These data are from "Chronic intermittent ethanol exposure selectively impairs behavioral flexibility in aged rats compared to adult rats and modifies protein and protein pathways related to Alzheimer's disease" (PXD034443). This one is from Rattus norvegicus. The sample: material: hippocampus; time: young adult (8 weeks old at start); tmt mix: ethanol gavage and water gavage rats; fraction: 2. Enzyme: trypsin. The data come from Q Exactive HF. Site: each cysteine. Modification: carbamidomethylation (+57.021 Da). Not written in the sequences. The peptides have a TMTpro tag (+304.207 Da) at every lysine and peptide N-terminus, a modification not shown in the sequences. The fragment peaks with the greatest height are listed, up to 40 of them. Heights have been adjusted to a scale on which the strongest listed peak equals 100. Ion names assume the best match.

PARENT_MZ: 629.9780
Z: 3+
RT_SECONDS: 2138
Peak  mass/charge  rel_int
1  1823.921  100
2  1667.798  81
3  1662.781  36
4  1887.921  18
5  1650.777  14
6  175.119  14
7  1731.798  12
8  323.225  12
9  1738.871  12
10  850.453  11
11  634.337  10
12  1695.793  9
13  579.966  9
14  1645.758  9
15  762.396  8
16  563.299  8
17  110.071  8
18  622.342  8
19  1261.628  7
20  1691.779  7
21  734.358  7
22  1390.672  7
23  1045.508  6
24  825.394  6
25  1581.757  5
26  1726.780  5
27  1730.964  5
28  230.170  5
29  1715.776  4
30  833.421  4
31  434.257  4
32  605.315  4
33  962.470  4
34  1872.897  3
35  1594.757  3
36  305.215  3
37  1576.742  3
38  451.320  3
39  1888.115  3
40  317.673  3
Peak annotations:
- y1, 175.119
- intact tag, 305.215
- b1, 434.257
- b2, 563.299
- y4-NH3, 605.315
- y4, 622.342
- b3, 634.337
- y5-NH3, 734.358
- b4, 762.396
- y6-NH3, 833.421
- y6, 850.453
- y7-NH3, 962.470
- y10-CH4SO, 1261.628
- y11-CH4SO, 1390.672
- b11-H2O, 1695.793
- parent, 1887.921
Sequences that fit:
1. EEAQM[Oxidation]EVEQYRR: 0.99
Modifications: oxidation on M5
Formula: C72[13C]7H127N21[15N]2O28S
Calculated monoisotopic mass: 1886.9117 Da
Mass error: +0.2 ppm
Intensity explained: 26%
Bond coverage: 7 of 11
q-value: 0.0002
Organism: Rattus norvegicus
Neutral mass: 1886.912 Da